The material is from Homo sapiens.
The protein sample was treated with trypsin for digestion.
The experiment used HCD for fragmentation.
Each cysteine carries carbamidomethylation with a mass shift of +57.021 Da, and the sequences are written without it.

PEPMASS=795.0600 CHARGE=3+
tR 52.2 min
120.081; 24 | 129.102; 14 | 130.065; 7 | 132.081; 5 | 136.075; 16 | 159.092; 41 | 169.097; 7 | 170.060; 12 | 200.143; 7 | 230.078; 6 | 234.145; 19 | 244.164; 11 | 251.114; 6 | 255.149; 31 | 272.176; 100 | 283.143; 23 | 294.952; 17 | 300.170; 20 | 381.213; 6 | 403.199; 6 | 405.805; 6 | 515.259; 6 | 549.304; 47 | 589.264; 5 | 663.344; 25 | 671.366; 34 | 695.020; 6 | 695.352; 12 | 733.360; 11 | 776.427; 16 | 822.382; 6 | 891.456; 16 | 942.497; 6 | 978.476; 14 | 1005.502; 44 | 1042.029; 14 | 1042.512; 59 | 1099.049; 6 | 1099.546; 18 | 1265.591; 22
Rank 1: WIEYDRTETAINN(+0.98)LNPAFSK
ID confidence: 95%
Other candidates: none close
PTMs: deamidation on N13
Formula: C107H159N27O35
Share of listed intensity explained: 66%
Backbone bonds with an ion: 10 of 19
From protein: Copine-2 (CPNE2, Q96FN4)
Taxon: Homo sapiens
Order not shown by the fragments: E3-A10, P16-A17, S19-K20
Annotation: {"a2": 272.176, "y18++": 1042.512, "y5": 549.304, "y9": 1005.502, "W immonium": 159.092, "y6": 663.344, "F immonium": 120.081, "b10": 1265.591, "b2": 300.170, "y2": 234.145, "y8": 891.456, "Y immonium": 136.075, "y7": 776.427, "y1-H2O": 129.102, "PA internal": 169.097, "PAFS internal": 403.199, "NN(+0.98) internal": 230.078, "y19++": 1099.049, "y3": 381.213, "b9-NH3++": 589.264}